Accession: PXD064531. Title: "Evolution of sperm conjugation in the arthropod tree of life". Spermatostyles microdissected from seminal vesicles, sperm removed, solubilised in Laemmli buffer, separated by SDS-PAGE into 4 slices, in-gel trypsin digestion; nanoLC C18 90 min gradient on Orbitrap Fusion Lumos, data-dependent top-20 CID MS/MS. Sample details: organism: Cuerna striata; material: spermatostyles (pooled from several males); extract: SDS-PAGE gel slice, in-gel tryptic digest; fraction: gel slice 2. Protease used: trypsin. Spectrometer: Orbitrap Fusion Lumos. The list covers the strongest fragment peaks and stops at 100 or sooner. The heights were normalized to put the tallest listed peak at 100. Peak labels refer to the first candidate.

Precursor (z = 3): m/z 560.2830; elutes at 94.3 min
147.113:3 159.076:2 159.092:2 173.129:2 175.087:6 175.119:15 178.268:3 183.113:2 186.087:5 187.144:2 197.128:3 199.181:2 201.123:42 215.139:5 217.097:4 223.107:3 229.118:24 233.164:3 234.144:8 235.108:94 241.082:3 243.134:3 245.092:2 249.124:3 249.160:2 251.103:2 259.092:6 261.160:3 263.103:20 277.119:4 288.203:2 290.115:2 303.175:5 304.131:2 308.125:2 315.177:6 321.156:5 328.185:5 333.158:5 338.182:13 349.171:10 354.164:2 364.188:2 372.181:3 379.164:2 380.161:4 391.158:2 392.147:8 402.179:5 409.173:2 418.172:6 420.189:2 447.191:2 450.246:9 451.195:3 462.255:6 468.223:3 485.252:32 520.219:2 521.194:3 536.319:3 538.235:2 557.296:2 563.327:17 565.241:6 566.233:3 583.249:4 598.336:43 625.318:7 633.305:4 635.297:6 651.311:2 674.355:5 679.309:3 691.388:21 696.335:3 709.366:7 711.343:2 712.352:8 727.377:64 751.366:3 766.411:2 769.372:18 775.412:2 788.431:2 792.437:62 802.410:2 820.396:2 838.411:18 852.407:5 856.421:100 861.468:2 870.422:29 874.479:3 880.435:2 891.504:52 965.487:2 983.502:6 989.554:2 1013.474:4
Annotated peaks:
mz,ion
147.11,y1
234.14,y2
349.17,y3
175.09,y3++
462.26,y4
625.32,y5
712.35,y6
769.37,y7
870.42,y8
983.50,y9
186.09,b2
333.16,b3
420.19,b4
583.25,b5
696.34,b6
751.37,y7-H2O
852.41,y8-H2O
965.49,y9-H2O
402.18,b4-H2O
565.24,b5-H2O
679.31,b6-NH3
Ranked matches:
* NAFSYIITGSYIDSK: firm, 99%
Modified residues: none | Formula: C77H115N17O25 | Precursor mass error: +1.3 ppm | Protein match: Uncharacterized protein (g.14506, A0A1B6FAK4) | Protein positions: 92-106 | Precursor neutral mass: 1677.827 Da | Residues whose order the peaks leave open: N1-A2
Probable second peptide in the scan: DFEELFYR, 2+, precursor 559.76. Ions: y1 175.12, b2 263.10, y2 338.18, b3 392.15, y3 485.25, y4 598.34, y5 727.38, y6 856.42